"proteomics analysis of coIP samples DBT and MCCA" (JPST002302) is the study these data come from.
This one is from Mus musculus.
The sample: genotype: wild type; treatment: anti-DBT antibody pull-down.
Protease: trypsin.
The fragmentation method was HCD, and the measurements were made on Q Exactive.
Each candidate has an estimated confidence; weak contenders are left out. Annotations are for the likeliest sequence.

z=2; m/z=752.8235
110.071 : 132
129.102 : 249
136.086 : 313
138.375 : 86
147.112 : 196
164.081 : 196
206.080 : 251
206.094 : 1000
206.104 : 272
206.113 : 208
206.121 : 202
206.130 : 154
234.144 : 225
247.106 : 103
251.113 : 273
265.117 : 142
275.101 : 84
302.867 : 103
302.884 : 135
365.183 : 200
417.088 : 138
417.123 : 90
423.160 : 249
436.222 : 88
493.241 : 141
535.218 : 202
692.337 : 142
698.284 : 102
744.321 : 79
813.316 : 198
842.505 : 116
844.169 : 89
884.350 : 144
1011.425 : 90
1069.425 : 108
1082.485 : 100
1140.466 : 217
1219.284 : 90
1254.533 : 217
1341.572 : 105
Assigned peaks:
* 147.11 = y1 +K
* 234.14 = y2 +S
* 365.18 = y3 +M
* 436.22 = y4 +A
* 493.24 = y5 +G
* 692.34 = y7 +AQ
* 1082.49 = y11
* 1254.53 = y13 +GD
* 1341.57 = y14 +S
* 164.08 = b1 +(+26)-H
* 251.11 = b2 +S
* 423.16 = b4 +GD
* 698.28 = b7 +FGA
* 813.32 = b8 +D
* 884.35 = b9 +A
* 1069.43 = b11 +QG
* 535.22 = b11++
* 1140.47 = b12 +A
* 129.10 = y1-H2O
* 136.09 = a1
* 110.07 = immonium H
Top hit: (+26)-HSGDFGADAQGAMSK
Match confidence: likely